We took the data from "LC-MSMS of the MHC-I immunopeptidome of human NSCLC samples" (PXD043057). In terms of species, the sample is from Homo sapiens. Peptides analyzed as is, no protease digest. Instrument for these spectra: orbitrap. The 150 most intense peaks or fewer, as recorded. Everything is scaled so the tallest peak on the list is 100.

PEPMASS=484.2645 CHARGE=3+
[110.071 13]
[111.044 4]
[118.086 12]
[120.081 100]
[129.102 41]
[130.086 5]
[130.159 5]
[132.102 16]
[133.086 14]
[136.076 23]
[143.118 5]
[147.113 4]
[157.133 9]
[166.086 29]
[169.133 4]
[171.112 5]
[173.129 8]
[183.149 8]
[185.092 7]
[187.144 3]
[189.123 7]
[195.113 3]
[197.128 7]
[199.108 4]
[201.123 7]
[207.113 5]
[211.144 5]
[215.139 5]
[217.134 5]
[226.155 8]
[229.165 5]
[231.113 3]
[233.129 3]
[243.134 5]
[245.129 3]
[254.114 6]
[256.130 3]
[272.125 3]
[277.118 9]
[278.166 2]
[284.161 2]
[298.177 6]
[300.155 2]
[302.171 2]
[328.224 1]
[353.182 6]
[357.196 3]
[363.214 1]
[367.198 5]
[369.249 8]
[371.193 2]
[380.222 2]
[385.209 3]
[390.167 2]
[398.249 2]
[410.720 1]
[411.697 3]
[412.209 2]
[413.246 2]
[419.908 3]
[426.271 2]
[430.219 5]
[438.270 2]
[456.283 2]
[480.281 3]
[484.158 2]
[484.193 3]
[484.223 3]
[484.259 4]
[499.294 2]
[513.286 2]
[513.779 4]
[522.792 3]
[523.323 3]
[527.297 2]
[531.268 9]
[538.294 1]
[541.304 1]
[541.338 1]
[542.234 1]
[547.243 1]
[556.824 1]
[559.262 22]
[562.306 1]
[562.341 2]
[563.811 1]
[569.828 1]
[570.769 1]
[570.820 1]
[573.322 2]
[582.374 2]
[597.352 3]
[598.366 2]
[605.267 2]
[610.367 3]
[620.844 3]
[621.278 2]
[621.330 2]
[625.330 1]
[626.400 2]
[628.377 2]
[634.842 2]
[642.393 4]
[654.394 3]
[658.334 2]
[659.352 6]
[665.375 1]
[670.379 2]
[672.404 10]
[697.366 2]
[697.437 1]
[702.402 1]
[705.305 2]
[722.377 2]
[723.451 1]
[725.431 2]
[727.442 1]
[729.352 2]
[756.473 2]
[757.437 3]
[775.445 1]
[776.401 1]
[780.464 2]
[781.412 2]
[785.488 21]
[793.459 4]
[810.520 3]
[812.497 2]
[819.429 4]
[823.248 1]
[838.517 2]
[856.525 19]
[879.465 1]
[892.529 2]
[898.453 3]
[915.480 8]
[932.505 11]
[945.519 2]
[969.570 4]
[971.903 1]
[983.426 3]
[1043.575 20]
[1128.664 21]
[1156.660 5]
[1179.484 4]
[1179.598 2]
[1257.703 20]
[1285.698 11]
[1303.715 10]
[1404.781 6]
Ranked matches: {"RWSEVTRKLEF": "99%"}
Calculated mass: 1449.7728 Da; Error: -0.8 ppm; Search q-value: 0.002; Organism: Homo sapiens; Residues whose order the peaks leave open: R1-S3, T6-R7
Assignments: 120.081 imm(F), 166.086 y1, 277.118 y2-H2O, 412.209 b3-H2O, 430.219 b3, 513.286 b8-H2O²⁺, 513.779 b8-NH3²⁺, 531.268 a4, 542.234 b4-NH3, 559.262 b4, 569.828 b9-H2O²⁺, 634.842 b10-NH3²⁺, 658.334 b5, 775.445 y6-H2O, 793.459 y6, 892.529 y7, 898.453 b7-NH3, 915.480 b7, 1043.575 b8, 1128.664 a9, 1156.660 b9, 1257.703 a10, 1285.698 b10